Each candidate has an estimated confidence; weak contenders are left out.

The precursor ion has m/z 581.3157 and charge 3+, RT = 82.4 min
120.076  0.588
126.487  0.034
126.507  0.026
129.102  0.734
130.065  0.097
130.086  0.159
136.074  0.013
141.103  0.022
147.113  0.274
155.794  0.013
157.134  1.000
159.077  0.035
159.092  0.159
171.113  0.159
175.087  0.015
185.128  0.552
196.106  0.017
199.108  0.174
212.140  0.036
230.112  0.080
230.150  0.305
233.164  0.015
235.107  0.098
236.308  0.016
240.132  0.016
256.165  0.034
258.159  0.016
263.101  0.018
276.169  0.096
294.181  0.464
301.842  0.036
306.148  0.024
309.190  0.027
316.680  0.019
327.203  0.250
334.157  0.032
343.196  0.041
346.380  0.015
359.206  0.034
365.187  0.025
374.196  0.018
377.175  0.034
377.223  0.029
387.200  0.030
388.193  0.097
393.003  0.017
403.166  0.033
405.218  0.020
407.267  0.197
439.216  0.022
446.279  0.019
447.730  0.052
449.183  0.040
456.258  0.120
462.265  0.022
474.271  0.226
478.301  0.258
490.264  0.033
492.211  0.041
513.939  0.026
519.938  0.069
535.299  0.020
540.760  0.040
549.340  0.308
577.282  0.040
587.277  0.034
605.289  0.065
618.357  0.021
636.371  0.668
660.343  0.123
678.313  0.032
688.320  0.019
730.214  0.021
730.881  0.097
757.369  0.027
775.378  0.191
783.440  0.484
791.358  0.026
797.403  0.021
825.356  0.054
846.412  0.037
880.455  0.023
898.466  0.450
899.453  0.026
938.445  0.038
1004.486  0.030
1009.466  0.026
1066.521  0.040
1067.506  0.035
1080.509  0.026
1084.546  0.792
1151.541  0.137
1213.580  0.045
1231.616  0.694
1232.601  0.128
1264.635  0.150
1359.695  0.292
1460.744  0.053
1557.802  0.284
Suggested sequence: LAPTKFWDFSAALFK - 0.99
Calculated mass: 1740.9239 Da; Intensity explained: 76%; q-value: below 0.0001; From protein: Thioredoxin-like fold domain-containing protein (SMACR_05813, A0A8S8ZGF2); Protein positions: 96-110; Protein's organism: Sordaria macrospora; Observed mass: 1740.925 Da
Interpreted peaks: y_1-H2O+ 129.102, y_1-NH3+ 130.086, y_1+ 147.113, a_2+ 157.134, internal SA 159.077, immonium W 159.092, internal PT-CO 171.113, b_2+ 185.128, internal PT 199.108, internal TK-H2O 212.140, internal SAA 230.112, internal TK 230.150, internal FS 235.107, b_5++ 256.165, internal DF 263.101, y_2-H2O+ 276.169, y_2+ 294.181, internal PTK-H2O 309.190, internal PTK 327.203, internal FW 334.157, internal SAAL 343.196, y_3+ 407.267, internal FWD 449.183, internal PTKF 474.271, y_4+ 478.301, y_13+++ 519.938, y_5+ 549.340, y_6-H2O+ 618.357, y_6+ 636.371, y_12++ 730.881, internal PTKFWD 775.378, y_7+ 783.440, y_8-H2O+ 880.455, y_8+ 898.466, y_9+ 1084.546, y_10+ 1231.616, b_11+ 1264.635, y_12+ 1460.744, y_13+ 1557.802

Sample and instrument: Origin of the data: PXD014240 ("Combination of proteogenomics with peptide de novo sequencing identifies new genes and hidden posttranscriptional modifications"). Source organism: Sordaria macrospora. Conditions of this sample: strain: R19027 (wild type); genotype: wild type; genome: PRJNA391581; material: mycelium; time: 7 days; medium: BMM liquid medium; method: trypsin digestion, pH 8. Digestion: trypsin.